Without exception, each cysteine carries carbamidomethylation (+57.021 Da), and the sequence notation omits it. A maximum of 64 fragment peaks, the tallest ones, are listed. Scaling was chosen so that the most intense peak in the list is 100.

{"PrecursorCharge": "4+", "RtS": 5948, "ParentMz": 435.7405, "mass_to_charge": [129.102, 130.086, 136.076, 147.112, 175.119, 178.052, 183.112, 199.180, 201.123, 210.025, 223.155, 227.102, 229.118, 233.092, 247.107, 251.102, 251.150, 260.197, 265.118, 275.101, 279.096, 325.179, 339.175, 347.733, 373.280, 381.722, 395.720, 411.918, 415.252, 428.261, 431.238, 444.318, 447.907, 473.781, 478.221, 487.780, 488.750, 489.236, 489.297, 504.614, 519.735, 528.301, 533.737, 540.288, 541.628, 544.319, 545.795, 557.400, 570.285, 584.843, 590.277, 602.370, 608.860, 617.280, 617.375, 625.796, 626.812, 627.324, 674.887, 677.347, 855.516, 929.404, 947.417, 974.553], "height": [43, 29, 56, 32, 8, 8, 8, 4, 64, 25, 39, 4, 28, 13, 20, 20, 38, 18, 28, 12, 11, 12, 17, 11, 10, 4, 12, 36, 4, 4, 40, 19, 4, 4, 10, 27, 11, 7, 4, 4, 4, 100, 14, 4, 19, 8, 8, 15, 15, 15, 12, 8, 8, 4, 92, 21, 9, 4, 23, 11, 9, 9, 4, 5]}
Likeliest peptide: VEYDPNRTAHIALLK
ID confidence: secure, 99%
Also possible: none found
Elemental formula: C78H126N22O23 | Monoisotopic mass: 1738.9366 Da | Precursor mass error: -2.1 ppm | Bond coverage: 9 of 14 | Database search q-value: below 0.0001 | Residues whose order the peaks leave open: V1-E2, P5-A9
Fragment ions: 617.375 y11^2+, 201.123 a2, 136.076 immonium Y, 129.102 y1-H2O, 431.238 parent-H2O^4+, 223.155 internal-HI-CO, 251.150 internal-HI, 411.918 y11^3+, 147.112 y1, 130.086 y1-NH3, 229.118 b2, 674.887 y12^2+, 251.102 internal-YD-CO, 444.318 y4, 260.197 y2, 557.400 y5, 347.733 y6^2+, 279.096 internal-YD, 677.347 internal-PNRTAH, 373.280 y3, 608.860 y11-NH3^2+, 540.288 internal-PNRTA, 504.614 y13^3+

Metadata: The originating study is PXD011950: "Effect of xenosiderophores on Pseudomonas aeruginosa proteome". The sample was taken from Pseudomonas aeruginosa PAO1. Sample conditions: strain: PAO1; material: cell lysate; medium: iron-starvation medium. The protein sample was treated with trypsin for digestion. The instrument was Q Exactive.